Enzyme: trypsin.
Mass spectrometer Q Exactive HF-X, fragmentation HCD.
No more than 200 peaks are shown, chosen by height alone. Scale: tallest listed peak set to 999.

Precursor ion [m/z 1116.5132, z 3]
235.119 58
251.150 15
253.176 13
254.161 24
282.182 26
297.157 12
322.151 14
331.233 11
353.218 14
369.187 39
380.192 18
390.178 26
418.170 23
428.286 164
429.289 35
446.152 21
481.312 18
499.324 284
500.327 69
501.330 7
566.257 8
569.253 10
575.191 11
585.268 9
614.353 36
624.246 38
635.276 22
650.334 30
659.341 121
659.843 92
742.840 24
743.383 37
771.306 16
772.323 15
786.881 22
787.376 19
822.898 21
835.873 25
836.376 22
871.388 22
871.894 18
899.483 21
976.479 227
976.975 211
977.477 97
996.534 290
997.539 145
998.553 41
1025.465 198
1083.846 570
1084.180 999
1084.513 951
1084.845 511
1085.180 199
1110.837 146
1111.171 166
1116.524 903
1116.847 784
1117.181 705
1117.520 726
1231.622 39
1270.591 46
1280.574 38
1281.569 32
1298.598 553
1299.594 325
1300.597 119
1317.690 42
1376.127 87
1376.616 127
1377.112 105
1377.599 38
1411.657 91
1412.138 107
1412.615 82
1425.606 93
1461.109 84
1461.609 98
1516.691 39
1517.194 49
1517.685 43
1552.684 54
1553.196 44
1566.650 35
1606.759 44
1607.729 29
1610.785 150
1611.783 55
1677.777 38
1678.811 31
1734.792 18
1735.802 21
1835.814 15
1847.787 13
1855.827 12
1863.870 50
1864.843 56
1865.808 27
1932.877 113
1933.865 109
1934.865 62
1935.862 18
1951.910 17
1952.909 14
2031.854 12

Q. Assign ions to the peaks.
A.
- y3, 331.233
- y4, 428.286
- y5, 499.324
- y6, 614.353
- y7, 743.383
- y9, 899.483
- y10, 996.534
- y13, 1317.690
- y13++, 659.341
- y14++, 742.840
- y16++, 835.873
- y17++, 871.388
- y18, 1855.827
- y20++, 1025.465
- b4, 446.152
- b5, 575.191
- b12, 1298.598
- b15, 1606.759
- b16, 1677.777
- b17, 1734.792
- y13-H2O++, 650.334
- y16-H3PO4++, 786.881
- y20-H3PO4++, 976.479
- b7-H2O, 771.306
- b12-H2O, 1280.574
- b19-H3PO4, 1932.877
- b27-H3PO4++, 1376.127
- b30-H3PO4++, 1516.691
- p-H3PO4+++, 1083.846
- p-NH3+++, 1110.837
- int PH, 235.119
- int RP, 254.161
- int API, 282.182
- int PAQ, 297.157
- int PHS, 322.151
- int APIA, 353.218
- int PPNA, 380.192
- int PPNAGE, 566.257
- int PGVEDA, 569.253
- y4 13C, 429.289
- y5 13C, 500.327
- y5 13C2, 501.330
- y13++ 13C, 659.843
- y16++ 13C, 836.376
- y17++ 13C, 871.894
- y20-H3PO4++ 13C, 976.975
- y20-H3PO4++ 13C2, 977.477
- y10 13C, 997.539
- p-H3PO4+++ 13C, 1084.180
- p-H3PO4+++ 13C2, 1084.513
- p-H3PO4+++ 13C3, 1084.845
- p-NH3+++ 13C, 1111.171
- b12-H2O 13C, 1281.569
- b12 13C, 1299.594
- b12 13C2, 1300.597
- b30-H3PO4++ 13C, 1517.194
- b30-H3PO4++ 13C2, 1517.685
- b17 13C, 1735.802
- b19-H3PO4 13C, 1933.865
- b19-H3PO4 13C2, 1934.865
- b19-H3PO4 13C3, 1935.862

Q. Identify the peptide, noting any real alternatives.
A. SDNEETLGRPAQPPNAGES(+79.97)PHSPGVEDAPIAK (high); alternatively SDNEETLGRPAQPPNAGESPHS(+79.97)PGVEDAPIAK (very low)
These differ only in where the modification sits.